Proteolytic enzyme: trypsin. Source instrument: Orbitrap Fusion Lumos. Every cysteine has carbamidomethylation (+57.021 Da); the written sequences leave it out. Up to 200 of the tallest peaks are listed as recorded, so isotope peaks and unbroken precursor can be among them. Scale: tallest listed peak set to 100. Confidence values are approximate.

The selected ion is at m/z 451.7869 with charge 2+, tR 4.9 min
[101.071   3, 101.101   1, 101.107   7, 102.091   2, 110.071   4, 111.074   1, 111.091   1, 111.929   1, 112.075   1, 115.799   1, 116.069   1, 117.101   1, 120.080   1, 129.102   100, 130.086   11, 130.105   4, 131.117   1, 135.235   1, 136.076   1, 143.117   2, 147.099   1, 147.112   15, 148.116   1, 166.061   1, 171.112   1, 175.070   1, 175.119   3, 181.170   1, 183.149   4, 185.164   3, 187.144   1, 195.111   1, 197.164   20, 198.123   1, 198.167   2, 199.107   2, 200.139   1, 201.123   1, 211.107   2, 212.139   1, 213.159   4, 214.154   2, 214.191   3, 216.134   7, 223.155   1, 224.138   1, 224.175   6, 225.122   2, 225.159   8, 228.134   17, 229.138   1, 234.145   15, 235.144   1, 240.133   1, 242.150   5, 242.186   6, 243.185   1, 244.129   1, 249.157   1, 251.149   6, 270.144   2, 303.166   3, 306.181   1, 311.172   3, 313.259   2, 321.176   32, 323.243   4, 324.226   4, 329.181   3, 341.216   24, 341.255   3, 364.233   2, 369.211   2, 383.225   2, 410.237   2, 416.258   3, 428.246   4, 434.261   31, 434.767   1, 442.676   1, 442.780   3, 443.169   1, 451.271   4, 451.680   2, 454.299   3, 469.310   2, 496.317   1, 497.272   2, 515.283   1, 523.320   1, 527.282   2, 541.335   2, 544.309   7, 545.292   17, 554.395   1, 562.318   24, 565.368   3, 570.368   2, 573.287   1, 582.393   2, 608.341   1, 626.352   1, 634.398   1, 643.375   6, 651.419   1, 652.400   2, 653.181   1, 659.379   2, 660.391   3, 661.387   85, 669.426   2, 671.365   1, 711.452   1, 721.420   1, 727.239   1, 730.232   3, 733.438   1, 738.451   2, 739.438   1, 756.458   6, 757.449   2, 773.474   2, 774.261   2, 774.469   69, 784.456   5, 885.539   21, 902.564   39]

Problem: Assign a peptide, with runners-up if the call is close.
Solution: KLVQLSSK (confident, 99%)

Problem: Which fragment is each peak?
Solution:
* 147.112 = y1
* 234.145 = y2
* 321.176 = y3
* 434.261 = y4
* 562.318 = y5
* 661.387 = y6
* 774.469 = y7
* 242.186 = b2
* 341.255 = b3
* 469.310 = b4
* 582.393 = b5
* 669.426 = b6
* 756.458 = b7
* 129.102 = y1-H2O
* 130.086 = y1-NH3
* 216.134 = y2-H2O
* 303.166 = y3-H2O
* 544.309 = y5-H2O
* 545.292 = y5-NH3
* 643.375 = y6-H2O
* 757.449 = y7-NH3
* 224.175 = b2-H2O
* 225.159 = b2-NH3
* 323.243 = b3-H2O
* 324.226 = b3-NH3
* 565.368 = b5-NH3
* 651.419 = b6-H2O
* 652.400 = b6-NH3
* 738.451 = b7-H2O
* 739.438 = b7-NH3
* 101.107 = a1
* 214.191 = a2
* 313.259 = a3
* 442.780 = precursor-H2O^2+
* 902.564 = precursor
* 175.070 = internal SS
* 185.164 = internal LV-CO
* 200.139 = internal VQ-CO
* 201.123 = internal LS
* 213.159 = internal LV
* 214.154 = internal QL-CO
* 228.134 = internal VQ
* 242.150 = internal QL
* 311.172 = internal QLS-H2O
* 329.181 = internal QLS
* 341.216 = internal LVQ
* 428.246 = internal VQLS
* 454.299 = internal LVQL
* 101.071 = imm. Q
* 130.105 = y1-H2O M+1
* 148.116 = y1 M+1
* 229.138 = internal VQ M+1

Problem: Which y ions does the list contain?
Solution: y1, y2, y3, y4, y5, y6 and y7.